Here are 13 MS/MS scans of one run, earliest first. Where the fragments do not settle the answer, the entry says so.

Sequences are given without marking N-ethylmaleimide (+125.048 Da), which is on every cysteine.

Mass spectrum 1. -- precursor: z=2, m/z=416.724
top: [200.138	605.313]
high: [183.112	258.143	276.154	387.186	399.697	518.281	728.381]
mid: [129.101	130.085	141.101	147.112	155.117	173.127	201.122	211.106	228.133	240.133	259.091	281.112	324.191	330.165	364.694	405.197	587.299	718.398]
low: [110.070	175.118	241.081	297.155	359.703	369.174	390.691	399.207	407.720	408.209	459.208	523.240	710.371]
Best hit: NLSLEEK
Match probability: 98%
Intensity explained: 77%; Backbone bonds with an ion: 6 of 6; Order not shown by the fragments: none
Annotated peaks: y1 147.112 | y2 276.154 | y3 405.197 | y4 518.281 | y5 605.313 | y6 718.398 | y6(2+) 359.703 | b2 228.133 | y1-H2O 129.101 | y1-NH3 130.085 | y2-H2O 258.143 | y3-H2O 387.186 | y5-H2O 587.299 | b2-NH3 211.106 | b3-H2O 297.155 | a2 200.138 | precursor-H2O(2+) 407.720 | precursor-NH3(2+) 408.209 | internal-LS-CO 173.127 | internal-LS-H2O 183.112 | internal-LS 201.122 | internal-EE-H2O 241.081 | internal-EE 259.091 | internal-SLE 330.165 | internal-SLEE 459.208

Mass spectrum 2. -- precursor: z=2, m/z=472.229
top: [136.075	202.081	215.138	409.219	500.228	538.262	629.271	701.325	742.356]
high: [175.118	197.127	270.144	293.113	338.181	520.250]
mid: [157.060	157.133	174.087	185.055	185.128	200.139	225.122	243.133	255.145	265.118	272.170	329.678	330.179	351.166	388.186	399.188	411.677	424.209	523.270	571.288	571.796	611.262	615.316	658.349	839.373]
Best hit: ELYEAYR
Match probability: 90%
Intensity explained: 50%; Backbone bonds with an ion: 5 of 6; Order not shown by the fragments: E1-L2
Annotated peaks: y1 175.118 | y2 338.181 | y3 409.219 | y4 538.262 | y5 701.325 | y5(2+) 351.166 | b2 243.133 | y4-H2O 520.250 | b2-H2O 225.122 | b3-H2O 388.186 | a2 215.138 | internal-YE-CO 265.118 | internal-YE 293.113 | Imm-Y 136.075

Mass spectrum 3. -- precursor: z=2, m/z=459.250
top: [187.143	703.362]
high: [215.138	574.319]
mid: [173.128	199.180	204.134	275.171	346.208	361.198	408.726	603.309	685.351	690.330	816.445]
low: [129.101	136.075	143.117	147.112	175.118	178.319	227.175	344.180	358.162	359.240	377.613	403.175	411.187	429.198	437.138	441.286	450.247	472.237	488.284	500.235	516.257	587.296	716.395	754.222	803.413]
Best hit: TLEDIAAGK
Match probability: 98%
Intensity explained: 79%; Backbone bonds with an ion: 7 of 8; Order not shown by the fragments: D4-I5
Annotated peaks: y1 147.112 | y2 204.134 | y3 275.171 | y4 346.208 | y6 574.319 | y7 703.362 | y8 816.445 | y8(2+) 408.726 | b2 215.138 | b3 344.180 | y1-H2O 129.101 | y7-H2O 685.351 | a2 187.143 | precursor-H2O(2+) 450.247 | internal-LED 358.162 | internal-EDIA 429.198

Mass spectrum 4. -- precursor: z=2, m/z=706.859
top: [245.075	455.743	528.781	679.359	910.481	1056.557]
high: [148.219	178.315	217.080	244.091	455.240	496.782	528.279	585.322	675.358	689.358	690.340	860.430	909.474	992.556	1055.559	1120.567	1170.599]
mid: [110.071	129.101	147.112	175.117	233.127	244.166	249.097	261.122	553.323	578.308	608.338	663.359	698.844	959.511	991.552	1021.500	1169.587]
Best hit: not identified

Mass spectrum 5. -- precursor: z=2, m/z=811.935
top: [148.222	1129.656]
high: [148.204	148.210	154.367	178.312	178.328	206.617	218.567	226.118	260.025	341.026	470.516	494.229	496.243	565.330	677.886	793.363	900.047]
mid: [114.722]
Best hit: unassigned

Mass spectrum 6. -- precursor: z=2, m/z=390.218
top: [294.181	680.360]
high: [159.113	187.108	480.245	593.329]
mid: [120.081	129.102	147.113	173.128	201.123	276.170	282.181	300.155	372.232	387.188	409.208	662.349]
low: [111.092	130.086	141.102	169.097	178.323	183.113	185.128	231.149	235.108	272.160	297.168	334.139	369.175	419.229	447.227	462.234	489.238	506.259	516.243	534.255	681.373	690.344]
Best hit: VSLADFK
Match probability: 98%
Intensity explained: 92%; Backbone bonds with an ion: 6 of 6; Order not shown by the fragments: none
Annotated peaks: y1 147.113 | y2 294.181 | y3 409.208 | y4 480.245 | y5 593.329 | y5(2+) 297.168 | y6 680.360 | b2 187.108 | y1-H2O 129.102 | y1-NH3 130.086 | y2-H2O 276.170 | y4-H2O 462.234 | y6-H2O 662.349 | b2-H2O 169.097 | b3-H2O 282.181 | a2 159.113 | internal-SL-CO 173.128 | internal-SL-H2O 183.113 | internal-LA 185.128 | internal-SL 201.123 | internal-SLA 272.160 | internal-LAD 300.155 | internal-ADF 334.139 | internal-SLAD 387.188 | Imm-F 120.081

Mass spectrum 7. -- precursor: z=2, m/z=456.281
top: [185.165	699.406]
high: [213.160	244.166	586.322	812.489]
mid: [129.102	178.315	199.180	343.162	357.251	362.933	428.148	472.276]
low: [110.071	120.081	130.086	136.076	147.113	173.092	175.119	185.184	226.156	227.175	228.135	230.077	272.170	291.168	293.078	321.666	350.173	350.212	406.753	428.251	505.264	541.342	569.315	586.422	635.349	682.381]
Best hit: LVIGGEVPK
Match probability: 85%
Intensity explained: 73%; Backbone bonds with an ion: 5 of 8; Order not shown by the fragments: L1-V2, E6-V7
Annotated peaks: y1 147.113 | y2 244.166 | y4 472.276 | y6 586.322 | y7 699.406 | b2 213.160 | y1-H2O 129.102 | y1-NH3 130.086 | y2-H2O 226.156 | y7-NH3 682.381 | a2 185.165 | internal-IGG 228.135 | internal-GGEV 343.162

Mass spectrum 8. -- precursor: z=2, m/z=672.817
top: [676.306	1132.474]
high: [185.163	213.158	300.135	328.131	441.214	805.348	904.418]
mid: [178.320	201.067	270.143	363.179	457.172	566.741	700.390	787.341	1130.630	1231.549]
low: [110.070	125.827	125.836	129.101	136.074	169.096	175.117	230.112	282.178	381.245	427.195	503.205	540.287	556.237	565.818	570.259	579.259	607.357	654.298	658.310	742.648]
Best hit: IVCVEPSEGMR
Match probability: 95%
Intensity explained: 85%; Backbone bonds with an ion: 8 of 10; Order not shown by the fragments: S7-E8, G9-M10
Annotated peaks: y1 175.117 | y3 363.179 | y5 579.259 | y6 676.306 | y7 805.348 | y8 904.418 | y9 1132.474 | y9(2+) 566.741 | y10 1231.549 | b2 213.158 | b3 441.214 | b4 540.287 | y7-H2O 787.341 | a2 185.163 | internal-VC-CO 300.135 | internal-VC 328.131 | internal-CVE 457.172

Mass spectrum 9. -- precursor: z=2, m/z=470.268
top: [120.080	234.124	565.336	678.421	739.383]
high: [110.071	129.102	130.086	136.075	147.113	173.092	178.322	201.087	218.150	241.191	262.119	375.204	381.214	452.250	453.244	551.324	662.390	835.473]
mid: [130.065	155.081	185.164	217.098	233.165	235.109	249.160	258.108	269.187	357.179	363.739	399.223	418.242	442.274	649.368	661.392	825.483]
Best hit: NFLLAYAK
Match probability: 99%
Intensity explained: 54%; Backbone bonds with an ion: 7 of 7; Order not shown by the fragments: none
Annotated peaks: y1 147.113 | y2 218.150 | y3 381.214 | y4 452.250 | y5 565.336 | y6 678.421 | y7 825.483 | b2 262.119 | b3 375.204 | y1-H2O 129.102 | y1-NH3 130.086 | y6-NH3 661.392 | a2 234.124 | internal-AY 235.109 | Imm-F 120.080 | Imm-Y 136.075

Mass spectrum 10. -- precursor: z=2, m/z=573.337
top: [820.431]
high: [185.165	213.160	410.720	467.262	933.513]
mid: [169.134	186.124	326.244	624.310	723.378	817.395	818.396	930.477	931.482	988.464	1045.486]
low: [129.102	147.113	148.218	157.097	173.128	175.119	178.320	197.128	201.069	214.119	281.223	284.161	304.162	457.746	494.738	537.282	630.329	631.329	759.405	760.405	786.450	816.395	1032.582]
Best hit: IVIPVSSFQR
Match probability: 99%
Intensity explained: 74%; Backbone bonds with an ion: 7 of 9; Order not shown by the fragments: S7-Q9
Annotated peaks: y1 175.119 | y4 537.282 | y5 624.310 | y6 723.378 | y7 820.431 | y7(2+) 410.720 | y8 933.513 | y8(2+) 467.262 | y9 1032.582 | b2 213.160 | b3 326.244 | a2 185.165 | internal-PV-CO 169.134 | internal-PV 197.128 | internal-PVS 284.161

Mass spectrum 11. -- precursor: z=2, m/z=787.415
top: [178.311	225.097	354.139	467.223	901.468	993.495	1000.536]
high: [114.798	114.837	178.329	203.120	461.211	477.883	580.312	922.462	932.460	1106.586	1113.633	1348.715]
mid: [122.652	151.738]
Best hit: MVETLVEENQLLR
Match probability: 75%
Annotated peaks: y7 901.468 | y8 1000.536 | y9 1113.633 | b4 461.211 | a2 203.120

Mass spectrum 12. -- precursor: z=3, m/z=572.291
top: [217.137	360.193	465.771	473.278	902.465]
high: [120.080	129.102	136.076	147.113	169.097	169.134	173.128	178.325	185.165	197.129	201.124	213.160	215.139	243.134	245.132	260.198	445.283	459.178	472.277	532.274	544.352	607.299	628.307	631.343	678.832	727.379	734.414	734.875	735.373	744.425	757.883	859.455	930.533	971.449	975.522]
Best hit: RAVDGEVEDLVDELR
Match probability: 90%
Intensity explained: 19%; Backbone bonds with an ion: 6 of 14; Order not shown by the fragments: R1-E6, D12-R15
Annotated peaks: y4 532.274 | y5 631.343 | y6 744.425 | y7 859.455 | b6 628.307 | b7 727.379 | b9 971.449

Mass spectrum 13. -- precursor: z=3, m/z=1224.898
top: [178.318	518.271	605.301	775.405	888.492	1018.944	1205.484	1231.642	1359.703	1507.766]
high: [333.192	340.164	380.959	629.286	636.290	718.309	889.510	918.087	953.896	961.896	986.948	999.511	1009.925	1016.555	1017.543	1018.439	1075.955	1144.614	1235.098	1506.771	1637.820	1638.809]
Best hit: ASDSGVFEHQM(ox)PGGQYTNLMFQSQQLGLSGQWK
Match probability: 90%
Intensity explained: 70%; Backbone bonds with an ion: 13 of 32; Order not shown by the fragments: A1-M11, P12-N18, G27-L28, G30-Q31, W32-K33
Annotated peaks: y2 333.192 | y4 518.271 | y5 605.301 | y7 775.405 | y8 888.492 | y9 1016.555 | y10 1144.614 | y11 1231.642 | y12 1359.703 | y13 1506.771 | y14 1637.820 | b11 1205.484 | b18(2+) 961.896 | b19(2+) 1018.439 | y9-NH3 999.511 | b19-NH3(2+) 1009.925 | b19(2+) M+1 1018.944 | y13 M+1 1507.766

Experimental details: Species listed for the study: Yarrowia lipolytica and Rhodotorula toruloides. Sample conditions: strain: IFO0880; material: cells; method: label-free data-dependent acquisition, Orbitrap Fusion Lumos. Proteins were cut into peptides with trypsin. Ion dissociation was performed by HCD.